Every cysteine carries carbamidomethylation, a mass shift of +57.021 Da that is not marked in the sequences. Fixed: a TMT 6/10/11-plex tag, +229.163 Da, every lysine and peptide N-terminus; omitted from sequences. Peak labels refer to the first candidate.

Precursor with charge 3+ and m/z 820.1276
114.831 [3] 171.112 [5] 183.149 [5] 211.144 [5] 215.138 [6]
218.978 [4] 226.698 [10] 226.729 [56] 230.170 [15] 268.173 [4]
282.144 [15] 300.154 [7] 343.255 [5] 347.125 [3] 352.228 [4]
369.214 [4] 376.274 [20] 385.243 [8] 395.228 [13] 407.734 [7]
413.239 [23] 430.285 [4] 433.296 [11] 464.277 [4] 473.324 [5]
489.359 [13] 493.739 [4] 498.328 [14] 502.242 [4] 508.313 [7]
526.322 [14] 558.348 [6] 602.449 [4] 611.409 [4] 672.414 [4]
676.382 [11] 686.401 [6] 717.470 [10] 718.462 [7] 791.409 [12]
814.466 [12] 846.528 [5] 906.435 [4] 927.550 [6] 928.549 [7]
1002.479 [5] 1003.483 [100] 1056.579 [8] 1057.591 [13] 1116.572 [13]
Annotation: 230.170 (intact tag) | 343.255 (b1+) | 376.274 (y1+) | 430.285 (b2+) | 489.359 (y2+) | 558.348 (b3+) | 602.449 (y3+) | 686.401 (b4+) | 717.470 (y4+) | 718.462 (y4+ 13C) | 814.466 (b5+) | 927.550 (b6+) | 1056.579 (b7+)
Candidate peptides:
1) LSQQQIEVSEEIQDLLK (confident)
Mods: only the fixed ones
Calculated mass: 2457.3732 Da
Error: -5.0 ppm
Intensity explained: 21%
Backbone bonds with an ion: 11 of 16
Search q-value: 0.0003
Measured neutral mass: 2457.361 Da
Residues the ladder does not order: V8-Q13

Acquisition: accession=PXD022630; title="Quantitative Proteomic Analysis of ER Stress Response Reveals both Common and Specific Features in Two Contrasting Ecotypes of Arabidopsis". Taxon: Arabidopsis thaliana. Experimental condition: material: whole seedlings. enzyme=trypsin. Mass spectrometer: Q Exactive. Fragmentation method: HCD.